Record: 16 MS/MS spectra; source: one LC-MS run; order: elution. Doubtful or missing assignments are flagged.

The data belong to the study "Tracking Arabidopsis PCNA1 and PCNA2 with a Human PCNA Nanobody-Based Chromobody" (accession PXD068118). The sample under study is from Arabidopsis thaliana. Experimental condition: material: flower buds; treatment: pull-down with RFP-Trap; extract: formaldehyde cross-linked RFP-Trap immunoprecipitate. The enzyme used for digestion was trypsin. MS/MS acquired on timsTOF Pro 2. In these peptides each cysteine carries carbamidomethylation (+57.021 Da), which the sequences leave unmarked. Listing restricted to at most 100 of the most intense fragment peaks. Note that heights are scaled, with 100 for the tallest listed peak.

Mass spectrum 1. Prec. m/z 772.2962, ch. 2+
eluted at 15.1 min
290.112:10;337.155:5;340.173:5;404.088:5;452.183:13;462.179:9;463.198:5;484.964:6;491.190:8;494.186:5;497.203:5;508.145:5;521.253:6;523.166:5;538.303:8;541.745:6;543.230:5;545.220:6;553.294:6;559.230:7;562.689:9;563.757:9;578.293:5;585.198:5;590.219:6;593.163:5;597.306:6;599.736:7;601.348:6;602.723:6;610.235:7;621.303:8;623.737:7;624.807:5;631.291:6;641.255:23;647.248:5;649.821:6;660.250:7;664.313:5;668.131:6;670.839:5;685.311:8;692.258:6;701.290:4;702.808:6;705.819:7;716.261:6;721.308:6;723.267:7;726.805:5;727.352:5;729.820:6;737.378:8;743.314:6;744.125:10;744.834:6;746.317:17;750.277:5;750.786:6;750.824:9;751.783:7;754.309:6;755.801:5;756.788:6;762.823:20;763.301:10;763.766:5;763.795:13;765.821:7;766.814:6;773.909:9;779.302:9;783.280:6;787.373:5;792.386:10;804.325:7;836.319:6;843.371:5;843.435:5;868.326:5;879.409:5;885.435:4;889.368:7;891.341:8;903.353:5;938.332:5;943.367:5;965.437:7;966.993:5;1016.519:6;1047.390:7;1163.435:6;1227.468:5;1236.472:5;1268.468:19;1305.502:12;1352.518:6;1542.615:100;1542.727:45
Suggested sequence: GSYGSGGSSYGSGGGSYG
Chance of being right: 90%
Marked peaks: 641.255 [y8], 452.183 [b5], 763.795 [parent-NH3++], 1305.502 [b16], 763.301 [parent-H2O++], 290.112 [b3-H2O], 491.190 [b6-H2O], 891.341 [y10], 804.325 [y9], 1047.390 [b12], 903.353 [b10], 1236.472 [y15], 497.203 [y6]

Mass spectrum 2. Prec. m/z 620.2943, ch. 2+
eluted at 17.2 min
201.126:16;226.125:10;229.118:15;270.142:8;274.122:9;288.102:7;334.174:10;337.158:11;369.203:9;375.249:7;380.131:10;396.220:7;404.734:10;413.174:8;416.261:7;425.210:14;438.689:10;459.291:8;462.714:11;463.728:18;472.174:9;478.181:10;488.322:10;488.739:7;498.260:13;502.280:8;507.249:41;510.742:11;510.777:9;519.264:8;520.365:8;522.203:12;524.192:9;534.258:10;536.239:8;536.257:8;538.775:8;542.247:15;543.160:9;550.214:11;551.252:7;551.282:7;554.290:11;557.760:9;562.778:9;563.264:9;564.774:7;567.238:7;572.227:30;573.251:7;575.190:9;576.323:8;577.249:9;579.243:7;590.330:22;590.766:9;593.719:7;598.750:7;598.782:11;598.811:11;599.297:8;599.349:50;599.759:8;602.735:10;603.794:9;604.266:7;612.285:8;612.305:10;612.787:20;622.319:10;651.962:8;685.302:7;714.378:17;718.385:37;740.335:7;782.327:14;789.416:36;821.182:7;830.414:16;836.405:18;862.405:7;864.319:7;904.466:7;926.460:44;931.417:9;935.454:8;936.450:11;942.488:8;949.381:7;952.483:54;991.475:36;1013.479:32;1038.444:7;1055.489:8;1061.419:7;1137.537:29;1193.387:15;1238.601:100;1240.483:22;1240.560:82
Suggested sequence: [Delta:H(2)C(2)]-TCYAQSSQIR
Chance of being right: 35%
Marked peaks: 952.483 [y8], 718.385 [y6], 789.416 [y7], 590.330 [y5], 522.203 [b4], 935.454 [y8-NH3], 416.261 [y3], 288.102 [b2]

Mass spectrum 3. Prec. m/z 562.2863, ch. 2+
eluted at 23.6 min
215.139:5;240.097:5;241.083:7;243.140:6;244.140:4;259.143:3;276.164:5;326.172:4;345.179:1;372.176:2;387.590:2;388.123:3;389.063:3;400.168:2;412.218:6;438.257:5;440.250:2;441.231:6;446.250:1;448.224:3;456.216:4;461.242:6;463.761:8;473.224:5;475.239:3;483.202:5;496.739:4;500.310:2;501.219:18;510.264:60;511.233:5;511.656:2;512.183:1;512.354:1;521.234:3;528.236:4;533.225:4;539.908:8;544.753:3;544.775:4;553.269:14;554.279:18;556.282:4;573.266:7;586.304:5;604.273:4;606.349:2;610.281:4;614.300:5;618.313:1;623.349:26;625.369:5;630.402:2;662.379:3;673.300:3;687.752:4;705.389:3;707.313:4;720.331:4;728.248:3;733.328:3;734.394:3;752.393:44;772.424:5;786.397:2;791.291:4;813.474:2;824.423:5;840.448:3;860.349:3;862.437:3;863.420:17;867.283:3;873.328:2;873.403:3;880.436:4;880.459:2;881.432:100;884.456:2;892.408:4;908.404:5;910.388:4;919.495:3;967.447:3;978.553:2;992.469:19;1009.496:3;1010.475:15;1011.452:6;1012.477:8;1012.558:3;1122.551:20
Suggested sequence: LEQ[Deamidated]EIATYR
Chance of being right: 98%
Marked peaks: 881.432 [y7], 510.264 [y4], 752.393 [y6], 623.349 [y5], 992.469 [y8-H2O], 501.219 [b4], 863.420 [y7-H2O], 1010.475 [y8], 215.139 [a2], 473.224 [a4], 483.202 [b4-H2O], 586.304 [a5], 614.300 [b5], 496.739 [y8-H2O++], 372.176 [b3]

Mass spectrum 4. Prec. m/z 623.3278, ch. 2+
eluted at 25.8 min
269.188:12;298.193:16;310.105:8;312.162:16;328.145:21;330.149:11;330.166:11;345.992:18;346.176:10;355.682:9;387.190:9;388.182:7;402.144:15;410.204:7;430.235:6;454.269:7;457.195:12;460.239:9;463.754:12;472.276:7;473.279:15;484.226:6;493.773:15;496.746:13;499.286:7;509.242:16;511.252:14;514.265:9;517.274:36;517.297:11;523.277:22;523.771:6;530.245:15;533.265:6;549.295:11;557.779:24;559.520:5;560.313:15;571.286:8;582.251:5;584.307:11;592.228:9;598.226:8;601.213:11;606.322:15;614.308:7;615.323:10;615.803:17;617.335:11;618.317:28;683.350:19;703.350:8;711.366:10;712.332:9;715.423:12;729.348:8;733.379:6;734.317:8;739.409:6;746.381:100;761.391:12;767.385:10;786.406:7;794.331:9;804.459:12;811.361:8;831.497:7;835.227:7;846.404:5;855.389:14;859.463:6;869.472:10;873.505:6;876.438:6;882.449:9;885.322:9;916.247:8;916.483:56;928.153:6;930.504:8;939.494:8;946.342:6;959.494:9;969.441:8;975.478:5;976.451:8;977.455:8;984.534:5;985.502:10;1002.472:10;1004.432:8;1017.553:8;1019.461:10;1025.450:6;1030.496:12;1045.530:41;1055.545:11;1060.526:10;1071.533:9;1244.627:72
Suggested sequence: SLEGLQTNVQ[Deamidated]R
Chance of being right: 50%
Competing matches: SLEGLQTN[Deamidated]VQR 45%
Marked peaks, assuming the first: 746.381 [y6], 916.483 [y8], 1045.530 [y9], 517.274 [y4], 618.317 [y5], 330.166 [b3], 711.366 [b7-H2O], 387.190 [b4], 1071.533 [b10], 514.265 [y9-H2O++], 729.348 [y6-NH3], 859.463 [y7], 430.235 [y7++]

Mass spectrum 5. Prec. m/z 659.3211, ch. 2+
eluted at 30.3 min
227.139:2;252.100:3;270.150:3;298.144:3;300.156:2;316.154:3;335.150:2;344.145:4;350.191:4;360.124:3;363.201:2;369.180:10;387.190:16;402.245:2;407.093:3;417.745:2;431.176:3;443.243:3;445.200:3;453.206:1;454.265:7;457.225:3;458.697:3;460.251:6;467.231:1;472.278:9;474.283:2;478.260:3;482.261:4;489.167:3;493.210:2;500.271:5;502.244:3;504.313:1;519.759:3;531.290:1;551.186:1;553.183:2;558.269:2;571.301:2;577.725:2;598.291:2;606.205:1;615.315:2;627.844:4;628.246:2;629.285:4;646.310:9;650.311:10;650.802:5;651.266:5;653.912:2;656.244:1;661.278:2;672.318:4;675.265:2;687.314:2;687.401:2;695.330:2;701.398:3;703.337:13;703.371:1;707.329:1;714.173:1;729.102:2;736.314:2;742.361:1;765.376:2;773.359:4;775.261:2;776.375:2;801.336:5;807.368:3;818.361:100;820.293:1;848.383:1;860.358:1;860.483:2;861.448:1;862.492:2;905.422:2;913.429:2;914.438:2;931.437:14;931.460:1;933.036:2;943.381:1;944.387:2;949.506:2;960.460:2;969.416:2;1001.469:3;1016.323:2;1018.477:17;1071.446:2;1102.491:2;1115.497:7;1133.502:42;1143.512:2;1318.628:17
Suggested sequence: AIN[Deamidated]SLN[Deamidated]GADLDGR
Chance of being right: 99%
Marked peaks: 818.361 [y8], 1133.502 [y11], 1018.477 [y10], 387.190 [b4], 931.437 [y9], 703.337 [y7], 650.311 [parent-H2O++], 369.180 [b4-H2O], 646.310 [y6], 472.278 [a5], 1115.497 [y11-H2O], 460.251 [y4], 801.336 [y8-NH3], 650.802 [parent-NH3++], 500.271 [b5], 629.285 [y6-NH3], 482.261 [b5-H2O], 672.318 [b7], 344.145 [internal DLD], 457.225 [y9-H2O++], 431.176 [internal N[Deamidated]SLN[Deamidated]], 300.156 [b3], 914.438 [y9-H2O isotope], 913.429 [y9-H2O], 1143.512 [b12]

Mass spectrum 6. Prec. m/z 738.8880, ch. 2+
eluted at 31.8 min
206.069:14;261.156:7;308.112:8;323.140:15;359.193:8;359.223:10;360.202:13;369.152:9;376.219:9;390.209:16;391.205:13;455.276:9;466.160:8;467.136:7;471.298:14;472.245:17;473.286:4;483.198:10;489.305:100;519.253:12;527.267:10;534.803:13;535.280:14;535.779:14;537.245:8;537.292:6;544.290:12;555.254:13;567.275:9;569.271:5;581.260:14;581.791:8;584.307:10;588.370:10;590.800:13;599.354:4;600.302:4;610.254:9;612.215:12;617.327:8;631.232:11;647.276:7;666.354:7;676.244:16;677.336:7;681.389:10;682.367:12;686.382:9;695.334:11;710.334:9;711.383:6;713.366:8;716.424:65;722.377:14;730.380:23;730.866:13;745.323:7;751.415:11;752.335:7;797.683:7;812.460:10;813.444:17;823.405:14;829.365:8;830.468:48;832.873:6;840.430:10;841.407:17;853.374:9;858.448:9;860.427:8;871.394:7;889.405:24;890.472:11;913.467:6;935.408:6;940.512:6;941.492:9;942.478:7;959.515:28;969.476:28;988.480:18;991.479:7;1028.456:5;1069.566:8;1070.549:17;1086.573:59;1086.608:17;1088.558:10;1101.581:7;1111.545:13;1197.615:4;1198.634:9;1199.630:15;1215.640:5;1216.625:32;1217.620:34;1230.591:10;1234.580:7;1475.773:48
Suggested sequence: FLEQQ[Deamidated]NQVLQTK
Chance of being right: 95%
Marked peaks: 489.305 [y4], 716.424 [y6], 830.468 [y7], 1217.620 [y10 isotope], 1216.625 [y10], 959.515 [y8], 889.405 [b7], 730.380 [parent-NH3++], 988.480 [b8], 813.444 [y7-NH3], 1070.549 [y9-NH3], 390.209 [b3], 535.280 [y9-H2O++], 535.779 [y9-NH3++], 471.298 [y4-H2O], 544.290 [y9++], 588.370 [y5], 812.460 [y7-H2O], 376.219 [y3], 941.492 [y8-H2O], 359.193 [y3-NH3], 1069.566 [y9-H2O], 261.156 [b2], 871.394 [b7-H2O], 942.478 [y8-NH3], 600.302 [y10-NH3++]

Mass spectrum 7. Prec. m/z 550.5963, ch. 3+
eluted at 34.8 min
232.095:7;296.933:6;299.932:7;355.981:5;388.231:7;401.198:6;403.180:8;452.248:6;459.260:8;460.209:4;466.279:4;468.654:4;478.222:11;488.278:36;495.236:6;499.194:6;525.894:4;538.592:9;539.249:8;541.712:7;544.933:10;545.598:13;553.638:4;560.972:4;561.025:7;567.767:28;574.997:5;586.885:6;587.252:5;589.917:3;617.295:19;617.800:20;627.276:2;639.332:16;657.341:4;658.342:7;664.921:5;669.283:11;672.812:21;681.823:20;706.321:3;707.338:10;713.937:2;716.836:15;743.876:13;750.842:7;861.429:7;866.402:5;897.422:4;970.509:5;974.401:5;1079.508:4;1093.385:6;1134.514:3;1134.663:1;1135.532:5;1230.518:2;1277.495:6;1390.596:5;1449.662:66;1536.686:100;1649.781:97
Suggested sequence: LSSEVGWN[Deamidated]HYDTIK
Chance of being right: 95%
Marked peaks: 1536.686 [y13], 1649.781 [parent], 1449.662 [y12], 567.767 [y9++], 672.812 [y11-H2O++], 681.823 [y11++], 617.800 [y10++ isotope], 617.295 [y10++], 639.332 [y5], 539.249 [y8++], 403.180 [internal SSEV], 1390.596 [b12], 1134.514 [y9]

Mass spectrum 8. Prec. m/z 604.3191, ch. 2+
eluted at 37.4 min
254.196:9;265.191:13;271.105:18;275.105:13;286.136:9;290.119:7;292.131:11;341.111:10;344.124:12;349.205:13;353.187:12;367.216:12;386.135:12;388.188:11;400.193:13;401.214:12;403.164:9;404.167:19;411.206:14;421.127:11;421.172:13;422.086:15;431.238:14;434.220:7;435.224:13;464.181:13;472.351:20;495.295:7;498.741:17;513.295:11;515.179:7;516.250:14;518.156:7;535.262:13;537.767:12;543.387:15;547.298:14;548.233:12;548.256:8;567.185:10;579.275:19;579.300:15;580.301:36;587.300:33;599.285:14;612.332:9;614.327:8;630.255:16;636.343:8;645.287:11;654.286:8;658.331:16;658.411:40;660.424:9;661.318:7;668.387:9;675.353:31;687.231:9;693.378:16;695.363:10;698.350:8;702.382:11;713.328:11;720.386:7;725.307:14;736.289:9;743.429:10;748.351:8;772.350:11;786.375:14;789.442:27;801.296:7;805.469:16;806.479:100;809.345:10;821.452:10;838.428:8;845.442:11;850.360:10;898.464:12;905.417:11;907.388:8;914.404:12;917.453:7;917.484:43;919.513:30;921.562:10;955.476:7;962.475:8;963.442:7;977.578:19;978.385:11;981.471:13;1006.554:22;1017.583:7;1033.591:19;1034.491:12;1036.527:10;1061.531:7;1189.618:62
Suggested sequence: SNSNFN[Deamidated]AVILK
Chance of being right: 90%
Marked peaks: 658.411 [y6], 919.513 [y8], 1006.554 [y9], 472.351 [y4], 271.105 [b3-H2O], 805.469 [y7], 543.387 [y5], 386.135 [b4-NH3], 736.289 [b7], 403.164 [b4], 1061.531 [b10]

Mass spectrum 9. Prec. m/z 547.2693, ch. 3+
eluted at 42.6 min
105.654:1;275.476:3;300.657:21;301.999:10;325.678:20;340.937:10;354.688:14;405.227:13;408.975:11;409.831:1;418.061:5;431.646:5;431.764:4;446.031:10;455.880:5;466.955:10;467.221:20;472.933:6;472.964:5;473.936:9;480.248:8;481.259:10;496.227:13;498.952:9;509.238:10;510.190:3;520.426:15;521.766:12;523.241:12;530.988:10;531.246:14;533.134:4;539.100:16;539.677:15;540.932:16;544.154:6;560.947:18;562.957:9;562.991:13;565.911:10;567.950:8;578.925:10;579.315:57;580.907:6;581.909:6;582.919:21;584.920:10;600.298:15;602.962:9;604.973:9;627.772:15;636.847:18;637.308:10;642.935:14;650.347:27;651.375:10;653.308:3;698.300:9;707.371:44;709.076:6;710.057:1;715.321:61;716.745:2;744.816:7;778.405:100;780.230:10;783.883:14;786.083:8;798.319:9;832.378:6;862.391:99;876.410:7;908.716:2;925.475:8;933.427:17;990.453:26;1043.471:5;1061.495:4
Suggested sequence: KLEN[Deamidated]NDFAGAVFEGK
Chance of being right: 50%
Competing matches: KLENN[Deamidated]DFAGAVFEGK 45%
Marked peaks, assuming the first: 778.405 [y8], 862.391 [b7], 715.321 [b6], 579.315 [y5], 707.371 [y7], 650.347 [y6], 990.453 [b9], 300.657 [b5++], 467.221 [b8++], 325.678 [y6++], 933.427 [b8], 600.298 [b5], 531.246 [b10++], 698.300 [b6-NH3], 925.475 [y9], 480.248 [y4], 1043.471 [b10-H2O], 1061.495 [b10]

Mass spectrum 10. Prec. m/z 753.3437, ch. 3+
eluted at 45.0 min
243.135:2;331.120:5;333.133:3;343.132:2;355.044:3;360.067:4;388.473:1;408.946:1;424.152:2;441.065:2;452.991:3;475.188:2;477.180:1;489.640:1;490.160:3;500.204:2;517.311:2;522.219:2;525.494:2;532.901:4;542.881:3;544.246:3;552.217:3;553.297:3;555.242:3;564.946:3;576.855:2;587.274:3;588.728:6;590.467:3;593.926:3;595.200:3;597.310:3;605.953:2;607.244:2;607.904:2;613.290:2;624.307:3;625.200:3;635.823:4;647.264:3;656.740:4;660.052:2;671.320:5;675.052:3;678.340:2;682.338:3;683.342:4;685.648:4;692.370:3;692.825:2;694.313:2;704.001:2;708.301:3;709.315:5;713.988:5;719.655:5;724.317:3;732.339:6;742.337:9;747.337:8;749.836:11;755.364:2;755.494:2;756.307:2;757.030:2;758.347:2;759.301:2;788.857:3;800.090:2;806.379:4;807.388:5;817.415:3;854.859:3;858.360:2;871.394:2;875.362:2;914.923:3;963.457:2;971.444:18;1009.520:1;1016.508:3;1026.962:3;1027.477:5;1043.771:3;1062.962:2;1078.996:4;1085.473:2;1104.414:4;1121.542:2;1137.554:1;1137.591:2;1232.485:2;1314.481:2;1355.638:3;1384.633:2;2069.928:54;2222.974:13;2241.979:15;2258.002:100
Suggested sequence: TSQNSELNN[Deamidated]MQ[Deamidated]DLVEDYKK
Chance of being right: 55%
Competing matches: TSQNSELN[Deamidated]N[Deamidated]MQDLVEDYKK 35%
Marked peaks, assuming the first: 2258.002 [parent], 2069.928 [y17], 971.444 [y16++], 749.836 [y12++], 742.337 [b7-H2O], 747.337 [parent-H2O+++], 719.655 [y18+++], 1078.996 [y18++], 806.379 [y13++], 647.264 [b6], 553.297 [y4], 1026.962 [y17-NH3++], 490.160 [internal NN[Deamidated]MQ[Deamidated]], 682.338 [y5], 692.825 [y11++], 500.204 [b5-H2O], 1384.633 [y11], 1121.542 [y9-NH3], 1232.485 [b11-NH3], 1009.520 [y8]

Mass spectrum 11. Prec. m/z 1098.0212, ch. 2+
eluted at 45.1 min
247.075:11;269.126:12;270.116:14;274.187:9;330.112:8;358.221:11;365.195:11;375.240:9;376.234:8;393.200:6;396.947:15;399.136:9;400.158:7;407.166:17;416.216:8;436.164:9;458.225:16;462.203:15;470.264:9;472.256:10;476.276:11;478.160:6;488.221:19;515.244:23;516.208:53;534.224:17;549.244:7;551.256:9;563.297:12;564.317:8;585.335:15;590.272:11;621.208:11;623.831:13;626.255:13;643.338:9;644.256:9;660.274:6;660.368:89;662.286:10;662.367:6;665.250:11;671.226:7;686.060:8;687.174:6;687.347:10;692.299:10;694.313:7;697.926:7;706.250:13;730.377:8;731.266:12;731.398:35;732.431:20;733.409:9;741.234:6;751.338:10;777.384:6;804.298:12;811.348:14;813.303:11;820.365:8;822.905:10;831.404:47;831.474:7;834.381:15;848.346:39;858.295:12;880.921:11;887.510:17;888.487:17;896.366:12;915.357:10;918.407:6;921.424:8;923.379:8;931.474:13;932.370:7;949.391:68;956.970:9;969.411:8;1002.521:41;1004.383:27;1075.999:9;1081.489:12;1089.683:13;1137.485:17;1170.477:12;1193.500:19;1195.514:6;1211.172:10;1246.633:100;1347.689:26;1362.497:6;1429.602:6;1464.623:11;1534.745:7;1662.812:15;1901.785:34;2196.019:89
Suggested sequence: DMSTVQN[Deamidated]ATPFN[Deamidated]GVAPSTTVR
Chance of being right: 85%
Competing matches: DMSTVQ[Deamidated]NATPFN[Deamidated]GVAPSTTVR 10%
Marked peaks, assuming the first: 1246.633 [y12], 660.368 [y6], 949.391 [b9], 516.208 [b5-H2O], 831.404 [y16++], 1002.521 [y10], 848.346 [b8], 731.398 [y7], 1347.689 [y13], 1193.500 [b11], 534.224 [b5], 887.510 [y9], 931.474 [y18++], 623.831 [y12++], 247.075 [b2], 1464.623 [b14], 476.276 [y4], 822.905 [y16-NH3++], 662.286 [b6], 375.240 [y3], 643.338 [y6-NH3], 274.187 [y2], 416.216 [internal STVQ], 932.370 [b9-NH3]

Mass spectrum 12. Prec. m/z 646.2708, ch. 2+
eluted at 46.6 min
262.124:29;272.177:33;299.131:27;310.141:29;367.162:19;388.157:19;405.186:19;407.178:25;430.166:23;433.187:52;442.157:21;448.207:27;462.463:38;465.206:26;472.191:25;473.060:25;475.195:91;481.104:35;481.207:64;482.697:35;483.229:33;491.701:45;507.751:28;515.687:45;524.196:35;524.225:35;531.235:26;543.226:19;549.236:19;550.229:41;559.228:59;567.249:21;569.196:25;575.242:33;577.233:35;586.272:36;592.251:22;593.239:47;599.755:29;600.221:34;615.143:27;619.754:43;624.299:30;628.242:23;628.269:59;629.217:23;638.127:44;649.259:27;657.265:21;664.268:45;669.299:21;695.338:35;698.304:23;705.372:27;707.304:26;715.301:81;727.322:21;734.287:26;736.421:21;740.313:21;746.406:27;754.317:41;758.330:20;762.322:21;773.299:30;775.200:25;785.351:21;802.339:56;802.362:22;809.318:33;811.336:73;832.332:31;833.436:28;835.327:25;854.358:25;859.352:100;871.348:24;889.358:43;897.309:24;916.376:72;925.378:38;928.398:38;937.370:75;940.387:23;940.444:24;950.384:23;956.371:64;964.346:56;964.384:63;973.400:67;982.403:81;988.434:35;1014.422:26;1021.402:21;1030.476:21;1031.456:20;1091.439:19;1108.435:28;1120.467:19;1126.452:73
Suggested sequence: GGGFGGGSSFGGGSGF
Chance of being right: 99%
Marked peaks: 859.352 [y10], 715.301 [y8], 982.403 [b13], 811.336 [b10], 1126.452 [b15], 916.376 [y11], 973.400 [y12], 481.207 [y6], 964.384 [b13-H2O], 559.228 [b8-H2O], 628.269 [y7], 802.339 [y9], 433.187 [b6], 664.268 [b9], 925.378 [b12], 577.233 [b8], 310.141 [y3], 1108.435 [b15-H2O], 472.191 [b7-H2O], 1120.467 [y13], 405.186 [a6], 367.162 [y4]

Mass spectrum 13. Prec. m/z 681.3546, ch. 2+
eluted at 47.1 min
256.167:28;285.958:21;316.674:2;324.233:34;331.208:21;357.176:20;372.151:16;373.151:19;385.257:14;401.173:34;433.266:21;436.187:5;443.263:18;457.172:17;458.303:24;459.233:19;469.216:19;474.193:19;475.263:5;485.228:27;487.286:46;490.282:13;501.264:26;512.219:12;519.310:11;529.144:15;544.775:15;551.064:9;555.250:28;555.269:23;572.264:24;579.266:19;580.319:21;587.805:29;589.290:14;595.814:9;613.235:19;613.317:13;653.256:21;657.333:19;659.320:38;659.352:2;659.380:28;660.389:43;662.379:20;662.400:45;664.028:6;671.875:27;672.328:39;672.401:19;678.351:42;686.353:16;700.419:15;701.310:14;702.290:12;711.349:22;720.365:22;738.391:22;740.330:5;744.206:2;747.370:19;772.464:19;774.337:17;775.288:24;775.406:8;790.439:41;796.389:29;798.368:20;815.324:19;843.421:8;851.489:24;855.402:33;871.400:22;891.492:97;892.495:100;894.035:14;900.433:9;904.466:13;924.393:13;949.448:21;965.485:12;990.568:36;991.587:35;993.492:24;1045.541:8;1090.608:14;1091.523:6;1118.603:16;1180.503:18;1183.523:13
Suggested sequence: DAGQVTELYIPR
Chance of being right: 99%
Marked peaks: 892.495 [y7 isotope], 891.492 [y7], 790.439 [y6], 990.568 [y8], 796.389 [b8-H2O], 555.250 [b6-NH3], 572.264 [b6], 372.151 [b4], 1118.603 [y9], 701.310 [b7], 385.257 [y3]

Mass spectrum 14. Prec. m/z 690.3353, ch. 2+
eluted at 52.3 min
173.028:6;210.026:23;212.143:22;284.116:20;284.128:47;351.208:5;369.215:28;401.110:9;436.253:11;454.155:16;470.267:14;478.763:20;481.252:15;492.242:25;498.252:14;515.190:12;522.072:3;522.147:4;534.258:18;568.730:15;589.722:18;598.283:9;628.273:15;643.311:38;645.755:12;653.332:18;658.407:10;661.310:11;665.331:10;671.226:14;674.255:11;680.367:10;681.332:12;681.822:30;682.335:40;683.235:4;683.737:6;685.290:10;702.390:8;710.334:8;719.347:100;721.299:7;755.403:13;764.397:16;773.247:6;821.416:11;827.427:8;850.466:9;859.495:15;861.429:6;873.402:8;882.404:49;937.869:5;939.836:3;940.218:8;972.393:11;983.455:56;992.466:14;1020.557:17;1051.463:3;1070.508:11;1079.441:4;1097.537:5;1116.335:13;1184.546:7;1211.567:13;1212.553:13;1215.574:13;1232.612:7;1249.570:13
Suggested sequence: [Delta:H(2)C(2)]-AADLTYWESAAR
Chance of being right: 40%
Marked peaks: 719.347 [y6], 983.455 [y8], 882.404 [y7], 284.128 [b3], 643.311 [b6-H2O], 681.822 [parent-NH3++], 492.242 [y8++], 498.252 [b5], 1211.567 [y10], 681.332 [parent-H2O++], 661.310 [b6]

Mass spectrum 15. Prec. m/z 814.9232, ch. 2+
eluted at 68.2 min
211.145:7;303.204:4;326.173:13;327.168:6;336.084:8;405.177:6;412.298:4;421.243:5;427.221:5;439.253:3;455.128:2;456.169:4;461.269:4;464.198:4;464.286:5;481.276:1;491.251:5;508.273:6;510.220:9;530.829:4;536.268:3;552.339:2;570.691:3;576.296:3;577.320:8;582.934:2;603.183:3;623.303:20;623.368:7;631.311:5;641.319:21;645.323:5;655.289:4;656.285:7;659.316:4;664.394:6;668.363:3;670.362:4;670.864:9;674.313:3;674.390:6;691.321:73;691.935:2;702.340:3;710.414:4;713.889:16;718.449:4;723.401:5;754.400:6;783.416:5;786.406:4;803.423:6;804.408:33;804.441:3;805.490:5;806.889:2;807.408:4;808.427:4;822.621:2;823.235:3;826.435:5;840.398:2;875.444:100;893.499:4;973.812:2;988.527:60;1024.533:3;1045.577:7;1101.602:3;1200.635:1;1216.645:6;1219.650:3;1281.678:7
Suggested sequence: DSPLDIIAIN[Deamidated]DTGGVK
Chance of being right: 99%
Marked peaks: 875.444 [y9], 691.321 [y7], 988.527 [y10], 804.408 [y8], 641.319 [b6], 623.303 [b6-H2O], 713.889 [y14++], 510.220 [b5-H2O], 211.145 [internal PL], 1216.645 [y12], 754.400 [b7], 461.269 [y5], 303.204 [y3], 786.406 [y8-H2O], 1101.602 [y11], 576.296 [y6], 439.253 [internal PLDI], 552.339 [internal PLDII]

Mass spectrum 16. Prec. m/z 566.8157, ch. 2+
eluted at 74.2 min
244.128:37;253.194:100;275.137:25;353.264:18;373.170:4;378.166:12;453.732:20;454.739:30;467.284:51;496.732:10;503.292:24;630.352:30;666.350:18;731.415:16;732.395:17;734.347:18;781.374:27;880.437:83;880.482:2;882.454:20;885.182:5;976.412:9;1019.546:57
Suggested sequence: [Delta:H(2)C(2)]-ILVDYLQDK
Chance of being right: 80%
Marked peaks: 253.194 [b2], 880.437 [y7], 467.284 [b4], 244.128 [y2-H2O], 630.352 [b5], 781.374 [y6], 503.292 [y4], 666.350 [y5], 378.166 [internal VDY], 373.170 [y3-NH3]